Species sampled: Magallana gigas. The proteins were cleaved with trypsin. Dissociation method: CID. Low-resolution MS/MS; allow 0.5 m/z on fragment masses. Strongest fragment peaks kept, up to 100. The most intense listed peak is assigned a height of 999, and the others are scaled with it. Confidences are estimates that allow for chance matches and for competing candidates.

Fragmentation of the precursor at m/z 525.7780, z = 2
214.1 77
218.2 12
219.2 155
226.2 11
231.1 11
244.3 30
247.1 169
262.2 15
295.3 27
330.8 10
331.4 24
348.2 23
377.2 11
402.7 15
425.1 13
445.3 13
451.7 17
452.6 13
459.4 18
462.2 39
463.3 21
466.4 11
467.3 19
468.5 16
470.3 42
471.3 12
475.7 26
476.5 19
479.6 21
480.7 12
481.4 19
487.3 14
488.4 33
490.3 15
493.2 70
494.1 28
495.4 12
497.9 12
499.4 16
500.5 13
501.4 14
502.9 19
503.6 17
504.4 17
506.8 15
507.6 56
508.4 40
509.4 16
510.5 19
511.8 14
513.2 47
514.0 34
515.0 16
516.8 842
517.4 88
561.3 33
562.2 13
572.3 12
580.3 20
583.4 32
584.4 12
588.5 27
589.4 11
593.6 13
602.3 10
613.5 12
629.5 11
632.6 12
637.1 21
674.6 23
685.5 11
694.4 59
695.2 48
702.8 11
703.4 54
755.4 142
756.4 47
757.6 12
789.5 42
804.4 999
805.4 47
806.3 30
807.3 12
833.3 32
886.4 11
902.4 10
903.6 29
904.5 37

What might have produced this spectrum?
1) FVTDEQLAK 99%

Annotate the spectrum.
| m/z | ion |
|---|---|
| 331.4 | y3 |
| 588.5 | y5 |
| 804.4 | y7 |
| 903.6 | y8 |
| 247.1 | b2 |
| 348.2 | b3 |
| 833.3 | b7 |
| 904.5 | b8 |
| 219.2 | a2 |
| 516.8 | p-H2O++ |
| 589.4 | y5 isotope |

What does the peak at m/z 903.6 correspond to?
m/z 903.6 is due to y8, that is, the last 8 residues (VTDEQLAK), charge 1+.

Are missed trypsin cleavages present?
Missed sites: 0.

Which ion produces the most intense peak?
The peak at m/z 804.4 belongs to y7, i.e. the last 7 residues (TDEQLAK), charge 1+.